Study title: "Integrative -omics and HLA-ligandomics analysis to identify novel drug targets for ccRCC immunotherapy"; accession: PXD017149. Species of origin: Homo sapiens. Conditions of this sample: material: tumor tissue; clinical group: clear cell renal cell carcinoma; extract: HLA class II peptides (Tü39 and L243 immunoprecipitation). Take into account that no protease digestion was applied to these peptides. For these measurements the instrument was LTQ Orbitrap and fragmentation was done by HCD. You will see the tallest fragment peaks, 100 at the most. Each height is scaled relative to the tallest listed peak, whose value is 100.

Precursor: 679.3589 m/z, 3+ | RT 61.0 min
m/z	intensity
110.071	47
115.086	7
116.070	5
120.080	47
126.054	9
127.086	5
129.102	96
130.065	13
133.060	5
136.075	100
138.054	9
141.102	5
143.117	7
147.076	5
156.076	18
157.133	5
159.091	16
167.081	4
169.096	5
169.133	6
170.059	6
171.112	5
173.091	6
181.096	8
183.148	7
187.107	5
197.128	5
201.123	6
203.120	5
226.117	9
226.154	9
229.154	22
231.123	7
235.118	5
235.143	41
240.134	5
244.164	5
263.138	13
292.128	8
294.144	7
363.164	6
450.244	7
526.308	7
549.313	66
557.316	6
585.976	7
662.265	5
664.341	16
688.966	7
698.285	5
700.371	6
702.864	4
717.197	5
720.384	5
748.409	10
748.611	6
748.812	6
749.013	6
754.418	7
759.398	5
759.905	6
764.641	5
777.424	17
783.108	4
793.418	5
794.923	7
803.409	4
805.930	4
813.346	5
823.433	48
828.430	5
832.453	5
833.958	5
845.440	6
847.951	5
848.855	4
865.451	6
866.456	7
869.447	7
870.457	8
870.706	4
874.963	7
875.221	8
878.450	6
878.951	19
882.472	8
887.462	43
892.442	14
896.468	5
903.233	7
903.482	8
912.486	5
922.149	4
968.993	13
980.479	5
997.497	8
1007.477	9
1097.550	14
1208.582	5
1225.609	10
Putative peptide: VYQGAIRQIDDIDVRFQ (secure)
Modifications: none | Monoisotopic mass: 2035.0487 Da | Precursor mass error: +3.0 ppm | Explained intensity: 43% | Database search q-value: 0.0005 | Protein: Apolipoprotein B-100 (APOB, P04114) | Protein's organism: Homo sapiens | Precursor neutral mass: 2035.055 Da | Order not fixed by the main ion series: R7-I9
Ions assigned: 136.075 imm Y; 549.313 y4; 823.433 y14^2+; 120.080 imm F; 887.462 y15^2+; 235.143 a2; 878.951 y15-NH3^2+; 777.424 y6; 664.341 y5; 892.442 y7; 263.138 b2; 968.993 y16^2+; 1007.477 y8; 292.128 int(YQ); 794.923 y13^2+; 294.144 y2; 450.244 y3; 878.450 y15-H2O^2+; 759.905 y12^2+ isotope; 147.076 y1; 759.398 y12^2+; 702.864 y11^2+